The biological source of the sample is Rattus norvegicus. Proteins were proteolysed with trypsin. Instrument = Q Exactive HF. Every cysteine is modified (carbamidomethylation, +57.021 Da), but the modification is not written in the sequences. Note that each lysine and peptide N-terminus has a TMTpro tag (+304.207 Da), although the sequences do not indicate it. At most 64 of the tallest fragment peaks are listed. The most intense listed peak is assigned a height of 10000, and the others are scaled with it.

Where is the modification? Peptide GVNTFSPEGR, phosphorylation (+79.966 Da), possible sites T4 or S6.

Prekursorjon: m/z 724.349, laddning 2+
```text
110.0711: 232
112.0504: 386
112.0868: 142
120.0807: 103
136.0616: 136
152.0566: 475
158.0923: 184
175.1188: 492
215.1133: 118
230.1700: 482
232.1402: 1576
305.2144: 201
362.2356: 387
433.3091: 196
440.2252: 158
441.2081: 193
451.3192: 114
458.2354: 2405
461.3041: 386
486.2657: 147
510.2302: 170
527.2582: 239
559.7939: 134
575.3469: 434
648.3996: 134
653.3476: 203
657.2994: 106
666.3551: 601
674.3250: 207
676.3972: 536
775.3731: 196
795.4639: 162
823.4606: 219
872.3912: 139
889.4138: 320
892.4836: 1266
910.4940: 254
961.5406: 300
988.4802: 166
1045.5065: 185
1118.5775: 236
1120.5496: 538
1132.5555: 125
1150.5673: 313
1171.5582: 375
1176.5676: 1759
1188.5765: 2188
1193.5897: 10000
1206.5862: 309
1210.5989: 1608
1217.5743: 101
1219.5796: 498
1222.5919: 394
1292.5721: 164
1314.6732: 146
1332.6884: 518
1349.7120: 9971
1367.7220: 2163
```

The ions b4 at 676.3972 and b5 at 823.4606 fit S6 and not T4. It sits on S6: GVNTFS[+79.9663]PEGR.

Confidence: 0.99
Assigned peaks: imm. R-NH3 at 112.0868, imm. F at 120.0807, y1-NH3 at 158.0923, y1 at 175.1188, y2-NH3 at 215.1133, y2 at 232.1402, cleaved tag at 305.2144, b1 at 362.2356, a2 at 433.3091, y4-H2O at 440.2252, y4-NH3 at 441.2081, y4 at 458.2354, b2 at 461.3041, y5-H3PO4 at 527.2582, b3 at 575.3469, a4 at 648.3996, y6-H3PO4 at 674.3250, b4 at 676.3972, y7-H3PO4 at 775.3731, a5 at 795.4639, b5 at 823.4606, y8-H3PO4 at 889.4138, b6-H3PO4 at 892.4836, y9-H3PO4 at 988.4802, b8-H3PO4 at 1118.5775